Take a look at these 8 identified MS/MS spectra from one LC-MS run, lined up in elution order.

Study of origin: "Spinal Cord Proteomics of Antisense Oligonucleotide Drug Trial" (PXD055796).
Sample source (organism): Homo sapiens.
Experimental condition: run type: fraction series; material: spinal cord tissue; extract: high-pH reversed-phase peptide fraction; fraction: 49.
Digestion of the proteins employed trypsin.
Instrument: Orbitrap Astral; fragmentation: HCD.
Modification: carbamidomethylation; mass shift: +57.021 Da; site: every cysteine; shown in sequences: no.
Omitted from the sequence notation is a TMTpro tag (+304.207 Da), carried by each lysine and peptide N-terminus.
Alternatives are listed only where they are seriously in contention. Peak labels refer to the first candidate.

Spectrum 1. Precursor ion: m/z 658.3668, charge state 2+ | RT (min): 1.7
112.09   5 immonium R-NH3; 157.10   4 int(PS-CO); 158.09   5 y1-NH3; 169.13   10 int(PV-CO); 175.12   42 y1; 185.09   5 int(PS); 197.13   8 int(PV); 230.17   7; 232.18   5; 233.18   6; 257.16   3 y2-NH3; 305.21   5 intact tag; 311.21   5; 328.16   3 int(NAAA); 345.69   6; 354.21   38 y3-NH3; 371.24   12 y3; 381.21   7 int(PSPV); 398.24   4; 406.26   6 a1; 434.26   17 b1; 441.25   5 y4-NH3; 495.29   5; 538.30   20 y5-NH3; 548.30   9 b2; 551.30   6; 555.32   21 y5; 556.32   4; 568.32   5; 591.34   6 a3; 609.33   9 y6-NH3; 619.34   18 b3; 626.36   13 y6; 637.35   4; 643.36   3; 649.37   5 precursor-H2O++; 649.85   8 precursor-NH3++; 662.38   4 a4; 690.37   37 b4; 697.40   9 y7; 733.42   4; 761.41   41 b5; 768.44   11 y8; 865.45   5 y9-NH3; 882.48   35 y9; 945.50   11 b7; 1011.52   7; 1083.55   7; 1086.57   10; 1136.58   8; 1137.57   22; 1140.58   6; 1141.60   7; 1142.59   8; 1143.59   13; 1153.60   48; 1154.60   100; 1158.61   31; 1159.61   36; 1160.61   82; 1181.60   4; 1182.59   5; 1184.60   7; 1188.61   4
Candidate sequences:
* ENAAAPSPVR (99%)

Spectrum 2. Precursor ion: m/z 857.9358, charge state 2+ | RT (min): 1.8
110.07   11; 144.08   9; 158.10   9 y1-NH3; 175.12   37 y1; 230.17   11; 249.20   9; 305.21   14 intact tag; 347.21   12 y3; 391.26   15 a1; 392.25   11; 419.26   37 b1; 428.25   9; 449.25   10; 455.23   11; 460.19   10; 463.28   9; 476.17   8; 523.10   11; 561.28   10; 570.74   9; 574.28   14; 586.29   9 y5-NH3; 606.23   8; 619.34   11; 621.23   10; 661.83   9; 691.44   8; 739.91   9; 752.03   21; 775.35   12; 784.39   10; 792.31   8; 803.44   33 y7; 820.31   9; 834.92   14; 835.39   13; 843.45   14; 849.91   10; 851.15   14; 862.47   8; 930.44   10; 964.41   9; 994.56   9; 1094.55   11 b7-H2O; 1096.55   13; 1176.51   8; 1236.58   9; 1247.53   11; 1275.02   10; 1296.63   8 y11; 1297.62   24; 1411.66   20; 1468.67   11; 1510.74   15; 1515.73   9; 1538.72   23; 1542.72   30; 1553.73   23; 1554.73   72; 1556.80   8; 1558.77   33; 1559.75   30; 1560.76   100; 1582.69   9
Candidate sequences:
* NSNYESIQQTAR (90%)

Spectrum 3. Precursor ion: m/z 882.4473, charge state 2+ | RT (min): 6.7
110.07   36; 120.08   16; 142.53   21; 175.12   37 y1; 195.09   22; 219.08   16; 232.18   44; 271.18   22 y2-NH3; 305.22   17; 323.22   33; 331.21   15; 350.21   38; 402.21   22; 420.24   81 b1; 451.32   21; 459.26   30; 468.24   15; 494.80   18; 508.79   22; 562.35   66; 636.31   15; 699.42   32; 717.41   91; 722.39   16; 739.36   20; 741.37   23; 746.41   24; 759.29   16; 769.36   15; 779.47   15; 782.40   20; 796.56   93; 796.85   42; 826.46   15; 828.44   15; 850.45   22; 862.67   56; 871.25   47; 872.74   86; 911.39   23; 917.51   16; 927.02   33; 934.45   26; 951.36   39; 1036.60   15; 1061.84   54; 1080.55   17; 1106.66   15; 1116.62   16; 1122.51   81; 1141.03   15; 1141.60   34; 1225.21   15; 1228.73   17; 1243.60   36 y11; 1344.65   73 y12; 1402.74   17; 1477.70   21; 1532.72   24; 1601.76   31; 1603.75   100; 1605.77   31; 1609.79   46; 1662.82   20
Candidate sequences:
* DTPQGEDMLNAIR (90%)

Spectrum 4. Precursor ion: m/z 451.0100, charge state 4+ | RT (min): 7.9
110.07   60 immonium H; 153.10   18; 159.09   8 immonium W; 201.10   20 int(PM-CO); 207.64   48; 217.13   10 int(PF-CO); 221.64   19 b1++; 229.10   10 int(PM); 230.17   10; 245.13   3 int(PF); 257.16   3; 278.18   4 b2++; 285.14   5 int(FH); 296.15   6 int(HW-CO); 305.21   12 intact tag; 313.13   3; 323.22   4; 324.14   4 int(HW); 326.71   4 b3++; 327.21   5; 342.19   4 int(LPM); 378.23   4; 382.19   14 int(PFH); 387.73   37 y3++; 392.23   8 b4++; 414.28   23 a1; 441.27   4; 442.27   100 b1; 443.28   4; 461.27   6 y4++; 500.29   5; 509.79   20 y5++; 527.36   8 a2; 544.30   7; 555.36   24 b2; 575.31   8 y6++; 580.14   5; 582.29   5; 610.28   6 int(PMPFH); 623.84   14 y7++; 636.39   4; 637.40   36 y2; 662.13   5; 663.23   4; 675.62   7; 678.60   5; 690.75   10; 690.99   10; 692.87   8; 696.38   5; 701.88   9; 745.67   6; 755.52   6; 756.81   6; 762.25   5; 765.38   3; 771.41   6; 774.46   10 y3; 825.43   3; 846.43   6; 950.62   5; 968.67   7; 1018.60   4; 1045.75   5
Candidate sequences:
* HLPMPFHWK (99%)

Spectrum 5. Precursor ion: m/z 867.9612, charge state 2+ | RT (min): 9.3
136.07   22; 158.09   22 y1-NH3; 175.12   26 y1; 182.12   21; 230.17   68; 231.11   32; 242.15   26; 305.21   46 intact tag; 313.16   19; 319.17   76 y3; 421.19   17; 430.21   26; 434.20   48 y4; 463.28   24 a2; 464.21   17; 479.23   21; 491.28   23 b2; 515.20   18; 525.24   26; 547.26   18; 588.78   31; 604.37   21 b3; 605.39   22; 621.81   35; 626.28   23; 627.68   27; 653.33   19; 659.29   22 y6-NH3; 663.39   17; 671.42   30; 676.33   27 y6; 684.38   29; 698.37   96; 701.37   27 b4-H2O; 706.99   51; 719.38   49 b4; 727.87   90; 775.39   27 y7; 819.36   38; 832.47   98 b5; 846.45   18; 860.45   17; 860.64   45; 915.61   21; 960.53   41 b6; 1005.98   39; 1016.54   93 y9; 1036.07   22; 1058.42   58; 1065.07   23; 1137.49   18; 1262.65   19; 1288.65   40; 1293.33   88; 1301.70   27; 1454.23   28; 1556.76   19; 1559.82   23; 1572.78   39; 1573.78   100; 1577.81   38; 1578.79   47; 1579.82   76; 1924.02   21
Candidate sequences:
* EGLDLQVLEDSGR (99%)

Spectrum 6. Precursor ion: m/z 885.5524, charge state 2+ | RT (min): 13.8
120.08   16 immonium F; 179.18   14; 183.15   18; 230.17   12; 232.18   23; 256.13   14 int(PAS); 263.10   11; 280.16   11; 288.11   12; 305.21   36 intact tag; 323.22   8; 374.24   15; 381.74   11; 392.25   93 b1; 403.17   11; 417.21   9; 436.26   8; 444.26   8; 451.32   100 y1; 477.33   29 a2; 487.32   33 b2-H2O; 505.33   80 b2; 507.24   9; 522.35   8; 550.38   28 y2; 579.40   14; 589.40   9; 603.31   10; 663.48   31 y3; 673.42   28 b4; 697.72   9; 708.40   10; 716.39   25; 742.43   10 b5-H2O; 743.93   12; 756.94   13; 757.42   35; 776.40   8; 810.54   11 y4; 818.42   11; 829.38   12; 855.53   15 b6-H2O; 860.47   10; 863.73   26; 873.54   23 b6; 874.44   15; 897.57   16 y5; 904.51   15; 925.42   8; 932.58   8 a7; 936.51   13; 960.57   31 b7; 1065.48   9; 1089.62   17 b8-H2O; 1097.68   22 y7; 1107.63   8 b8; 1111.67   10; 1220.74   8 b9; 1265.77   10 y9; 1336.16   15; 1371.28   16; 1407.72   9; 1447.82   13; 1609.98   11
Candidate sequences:
* SLPASLSFLVK (99%)

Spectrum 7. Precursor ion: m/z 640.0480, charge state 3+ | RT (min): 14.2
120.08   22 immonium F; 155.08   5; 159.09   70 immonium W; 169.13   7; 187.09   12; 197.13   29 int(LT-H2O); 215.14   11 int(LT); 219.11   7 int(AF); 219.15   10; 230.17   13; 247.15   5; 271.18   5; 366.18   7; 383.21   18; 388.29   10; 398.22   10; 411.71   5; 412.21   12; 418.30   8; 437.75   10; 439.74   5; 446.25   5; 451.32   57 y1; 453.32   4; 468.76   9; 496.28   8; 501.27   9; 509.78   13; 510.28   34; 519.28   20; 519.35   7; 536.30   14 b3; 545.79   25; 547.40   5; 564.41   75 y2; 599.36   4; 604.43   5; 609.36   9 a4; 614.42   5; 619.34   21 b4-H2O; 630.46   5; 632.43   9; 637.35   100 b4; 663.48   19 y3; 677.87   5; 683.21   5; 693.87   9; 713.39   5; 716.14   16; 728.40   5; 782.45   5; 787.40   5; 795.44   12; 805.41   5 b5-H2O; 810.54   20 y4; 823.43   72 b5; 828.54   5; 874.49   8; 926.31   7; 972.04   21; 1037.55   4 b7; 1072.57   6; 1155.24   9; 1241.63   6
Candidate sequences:
* GSSTWLTAFVLK (99%)

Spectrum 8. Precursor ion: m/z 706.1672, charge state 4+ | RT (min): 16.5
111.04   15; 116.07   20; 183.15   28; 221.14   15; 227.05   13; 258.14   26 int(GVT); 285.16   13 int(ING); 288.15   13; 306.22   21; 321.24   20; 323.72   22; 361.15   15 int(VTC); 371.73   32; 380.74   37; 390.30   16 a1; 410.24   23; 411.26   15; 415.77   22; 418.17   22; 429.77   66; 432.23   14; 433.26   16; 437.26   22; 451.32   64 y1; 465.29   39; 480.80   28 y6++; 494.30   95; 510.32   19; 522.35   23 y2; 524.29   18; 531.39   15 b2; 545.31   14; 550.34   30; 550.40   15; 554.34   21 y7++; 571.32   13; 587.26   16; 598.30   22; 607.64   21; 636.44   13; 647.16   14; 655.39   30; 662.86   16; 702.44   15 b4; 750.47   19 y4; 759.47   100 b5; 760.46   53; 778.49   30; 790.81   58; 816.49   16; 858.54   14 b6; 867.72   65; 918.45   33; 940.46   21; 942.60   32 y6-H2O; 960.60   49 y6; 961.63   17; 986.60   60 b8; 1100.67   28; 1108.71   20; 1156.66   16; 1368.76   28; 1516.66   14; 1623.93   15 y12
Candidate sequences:
* LINGGVAGLVGVTCVFPIDLAK (99%)